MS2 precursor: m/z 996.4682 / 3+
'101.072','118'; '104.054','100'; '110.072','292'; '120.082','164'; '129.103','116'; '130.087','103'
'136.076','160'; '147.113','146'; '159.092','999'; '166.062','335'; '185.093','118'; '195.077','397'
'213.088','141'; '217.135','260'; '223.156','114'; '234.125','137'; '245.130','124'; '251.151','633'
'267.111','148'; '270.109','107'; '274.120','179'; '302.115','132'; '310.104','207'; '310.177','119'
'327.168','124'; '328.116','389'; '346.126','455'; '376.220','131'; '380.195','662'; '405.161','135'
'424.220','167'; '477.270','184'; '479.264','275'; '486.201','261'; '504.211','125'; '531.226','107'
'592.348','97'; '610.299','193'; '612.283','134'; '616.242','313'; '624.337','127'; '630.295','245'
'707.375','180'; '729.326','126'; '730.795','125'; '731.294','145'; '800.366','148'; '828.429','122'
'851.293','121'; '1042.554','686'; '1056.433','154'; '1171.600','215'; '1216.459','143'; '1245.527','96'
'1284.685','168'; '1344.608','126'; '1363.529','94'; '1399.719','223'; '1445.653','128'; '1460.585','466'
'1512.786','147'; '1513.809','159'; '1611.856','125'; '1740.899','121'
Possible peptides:
1. MGPSSAVPGDSMQLAITSGNEEGFFTTQK (fairly confident, 90%)
Mods: none; Elemental formula: C127H199N33O46S2; Theoretical neutral mass: 2986.3688 Da; Explained intensity: 16%; Bonds covered: 10 of 28; Organism: Equus caballus
Matched peaks:
'101.072','118' <immonium Q>; '104.054','100' <immonium M>; '110.072','292' <unassigned>; '120.082','164' <immonium F>; '129.103','116' <y1-18>; '130.087','103' <y1-17>
'136.076','160' <unassigned>; '147.113','146' <y1>; '159.092','999' <unassigned>; '166.062','335' <unassigned>; '185.093','118' <unassigned>; '195.077','397' <unassigned>
'213.088','141' <unassigned>; '217.135','260' <unassigned>; '223.156','114' <unassigned>; '234.125','137' <unassigned>; '245.130','124' <unassigned>; '251.151','633' <unassigned>
'267.111','148' <unassigned>; '270.109','107' <unassigned>; '274.120','179' <unassigned>; '302.115','132' <unassigned>; '310.104','207' <unassigned>; '310.177','119' <unassigned>
'327.168','124' <unassigned>; '328.116','389' <unassigned>; '346.126','455' <unassigned>; '376.220','131' <y3>; '380.195','662' <unassigned>; '405.161','135' <unassigned>
'424.220','167' <unassigned>; '477.270','184' <y4>; '479.264','275' <unassigned>; '486.201','261' <unassigned>; '504.211','125' <unassigned>; '531.226','107' <b6>
'592.348','97' <unassigned>; '610.299','193' <unassigned>; '612.283','134' <b7-18>; '616.242','313' <unassigned>; '624.337','127' <y5>; '630.295','245' <b7>
'707.375','180' <unassigned>; '729.326','126' <unassigned>; '730.795','125' <unassigned>; '731.294','145' <unassigned>; '800.366','148' <unassigned>; '828.429','122' <y7>
'851.293','121' <unassigned>; '1042.554','686' <unassigned>; '1056.433','154' <unassigned>; '1171.600','215' <unassigned>; '1216.459','143' <unassigned>; '1245.527','96' <b13>
'1284.685','168' <unassigned>; '1344.608','126' <y12>; '1363.529','94' <unassigned>; '1399.719','223' <unassigned>; '1445.653','128' <y13>; '1460.585','466' <unassigned>
'1512.786','147' <unassigned>; '1513.809','159' <unassigned>; '1611.856','125' <unassigned>; '1740.899','121' <unassigned>
Probable co-eluting peptide: IHEVLDLEPLGPVC(cam)PFR [z=2] - b2 251.151, b3 380.195, b4 479.264, b5 592.348, b6 707.375, y9 1042.554, y10 1171.600, y11 1284.685, y12 1399.719, y13 1512.786, y14 1611.856, y15 1740.899

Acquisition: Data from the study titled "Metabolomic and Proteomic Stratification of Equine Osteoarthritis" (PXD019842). Organism of origin: Equus caballus. Digestion protease: trypsin. The measurements were made on Q Exactive.